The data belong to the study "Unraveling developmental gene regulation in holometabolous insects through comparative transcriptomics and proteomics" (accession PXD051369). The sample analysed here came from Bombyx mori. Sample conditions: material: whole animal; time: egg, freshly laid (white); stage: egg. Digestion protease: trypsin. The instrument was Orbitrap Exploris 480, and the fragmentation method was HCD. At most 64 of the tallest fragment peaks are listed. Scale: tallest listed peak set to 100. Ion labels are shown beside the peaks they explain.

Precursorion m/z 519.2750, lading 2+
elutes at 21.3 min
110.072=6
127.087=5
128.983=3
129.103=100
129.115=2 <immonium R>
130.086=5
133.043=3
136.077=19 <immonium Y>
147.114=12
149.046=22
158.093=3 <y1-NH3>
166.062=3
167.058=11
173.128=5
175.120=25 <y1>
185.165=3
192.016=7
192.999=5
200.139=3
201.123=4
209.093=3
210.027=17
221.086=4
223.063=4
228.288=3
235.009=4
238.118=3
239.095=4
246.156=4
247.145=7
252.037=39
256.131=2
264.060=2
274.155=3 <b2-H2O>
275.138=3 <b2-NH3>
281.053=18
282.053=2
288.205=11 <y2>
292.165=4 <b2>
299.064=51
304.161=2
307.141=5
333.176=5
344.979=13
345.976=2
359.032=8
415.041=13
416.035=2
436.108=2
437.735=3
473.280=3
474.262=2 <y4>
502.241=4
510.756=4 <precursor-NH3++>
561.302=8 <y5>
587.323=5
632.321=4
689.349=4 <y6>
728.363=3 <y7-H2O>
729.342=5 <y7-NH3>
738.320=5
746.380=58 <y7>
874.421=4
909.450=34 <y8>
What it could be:
* KYGQSGEIR - 99%
Formula: C44H72N14O15
Matched intensity: 30%
Measured neutral mass: 1036.535 Da